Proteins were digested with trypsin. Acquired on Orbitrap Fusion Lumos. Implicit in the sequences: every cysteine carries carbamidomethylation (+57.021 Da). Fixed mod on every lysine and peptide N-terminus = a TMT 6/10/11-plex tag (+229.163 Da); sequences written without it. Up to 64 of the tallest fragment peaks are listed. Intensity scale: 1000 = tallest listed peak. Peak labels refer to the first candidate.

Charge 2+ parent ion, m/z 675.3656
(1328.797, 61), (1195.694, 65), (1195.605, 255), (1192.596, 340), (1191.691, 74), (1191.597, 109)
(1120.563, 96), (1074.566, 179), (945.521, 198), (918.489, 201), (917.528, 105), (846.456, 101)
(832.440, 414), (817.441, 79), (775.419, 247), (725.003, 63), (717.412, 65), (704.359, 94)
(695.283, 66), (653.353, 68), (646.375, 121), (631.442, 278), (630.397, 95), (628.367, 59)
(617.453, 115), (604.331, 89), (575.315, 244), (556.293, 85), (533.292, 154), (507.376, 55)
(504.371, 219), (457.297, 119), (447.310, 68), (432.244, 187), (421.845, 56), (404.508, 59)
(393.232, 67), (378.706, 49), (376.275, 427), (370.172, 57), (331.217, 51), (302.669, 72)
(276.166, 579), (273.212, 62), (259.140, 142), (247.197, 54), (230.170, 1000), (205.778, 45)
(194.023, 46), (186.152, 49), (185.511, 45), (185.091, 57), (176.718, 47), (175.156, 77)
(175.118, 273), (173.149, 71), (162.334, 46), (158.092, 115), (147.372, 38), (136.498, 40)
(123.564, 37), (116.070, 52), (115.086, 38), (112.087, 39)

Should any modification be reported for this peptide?
Yes. On the peptide: oxidation on W1.

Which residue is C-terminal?
That is arginine (R).

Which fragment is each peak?
y1 at 175.118, y2 at 276.166, y5 at 575.315, y6 at 704.359, y7 at 817.441, y8 at 918.489, b1 at 432.244, b2 at 533.292, b3 at 646.375, b4 at 775.419, b5 at 832.440, b6 at 945.521, b7 at 1074.566, y1-NH3 at 158.092, y2-NH3 at 259.140, b3-H2O at 628.367, a6 at 917.528, R-NH3 immonium at 112.087, cleaved tag at 230.170

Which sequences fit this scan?
W(+15.99)TIEGIETR 0.90